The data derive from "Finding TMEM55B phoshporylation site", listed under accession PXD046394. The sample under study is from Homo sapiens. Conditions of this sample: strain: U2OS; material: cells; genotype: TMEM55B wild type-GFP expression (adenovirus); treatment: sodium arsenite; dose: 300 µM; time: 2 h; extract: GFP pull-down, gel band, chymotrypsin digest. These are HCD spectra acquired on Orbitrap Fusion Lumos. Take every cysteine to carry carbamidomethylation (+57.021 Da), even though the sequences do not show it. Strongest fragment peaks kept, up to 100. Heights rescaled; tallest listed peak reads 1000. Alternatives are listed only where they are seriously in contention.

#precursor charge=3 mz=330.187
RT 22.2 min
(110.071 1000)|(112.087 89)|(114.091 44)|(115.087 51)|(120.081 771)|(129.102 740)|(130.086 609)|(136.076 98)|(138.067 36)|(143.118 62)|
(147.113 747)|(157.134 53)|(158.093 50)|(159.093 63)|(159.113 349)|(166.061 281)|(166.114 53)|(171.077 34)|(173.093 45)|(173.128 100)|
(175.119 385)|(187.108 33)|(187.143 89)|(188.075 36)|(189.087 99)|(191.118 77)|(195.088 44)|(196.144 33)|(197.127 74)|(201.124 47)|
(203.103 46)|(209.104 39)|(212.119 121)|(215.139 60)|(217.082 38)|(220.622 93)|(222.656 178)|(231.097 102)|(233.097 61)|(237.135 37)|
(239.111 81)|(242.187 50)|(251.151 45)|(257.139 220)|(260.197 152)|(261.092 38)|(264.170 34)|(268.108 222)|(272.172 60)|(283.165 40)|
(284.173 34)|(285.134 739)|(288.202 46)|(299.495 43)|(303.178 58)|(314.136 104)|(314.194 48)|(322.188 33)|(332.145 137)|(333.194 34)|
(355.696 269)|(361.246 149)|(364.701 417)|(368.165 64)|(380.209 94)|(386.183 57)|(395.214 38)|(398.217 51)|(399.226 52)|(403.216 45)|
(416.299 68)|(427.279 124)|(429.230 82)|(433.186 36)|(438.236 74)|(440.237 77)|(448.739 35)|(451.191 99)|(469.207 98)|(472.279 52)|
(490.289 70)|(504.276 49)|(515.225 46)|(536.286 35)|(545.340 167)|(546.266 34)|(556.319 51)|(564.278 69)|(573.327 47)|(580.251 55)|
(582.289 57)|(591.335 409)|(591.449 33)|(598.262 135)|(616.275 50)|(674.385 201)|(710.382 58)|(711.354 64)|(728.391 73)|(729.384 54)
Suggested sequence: LFHTETLK
Est. probability: 0.99
Competing matches: none in contention
Mods: none
Bond coverage: 7 of 7
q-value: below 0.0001
From protein: Rho guanine nucleotide exchange factor 10 (ARHGEF10, O15013)
Location: 1134-1141
Taxon: Homo sapiens
Precursor neutral mass: 987.539 Da
Ions assigned:
110.071 → immonium H
120.081 → immonium F
147.113 → y(1)
129.102 → y(1)-H2O
285.134 → internal-FH
130.086 → y(1)-NH3
364.701 → y(6)^2+
591.335 → y(5)
355.696 → y(6)-H2O^2+
257.139 → internal-FH-CO
260.197 → y(2)
361.246 → y(3)
332.145 → internal-TET
314.136 → internal-TET-H2O
231.097 → internal-TE
469.207 → internal-HTET
380.209 → b(3)-H2O
187.143 → internal-TL-CO
429.230 → y(7)-H2O^2+
197.127 → internal-TL-H2O
438.236 → y(7)^2+
728.391 → y(6)
490.289 → y(4)
711.354 → b(6)-H2O
215.139 → internal-TL
710.382 → y(6)-H2O
386.183 → internal-FHT
472.279 → y(4)-H2O
398.217 → b(3)
242.187 → y(2)-H2O
573.327 → y(5)-H2O
203.103 → internal-TE-CO
515.225 → internal-FHTE
237.135 → y(4)-NH3^2+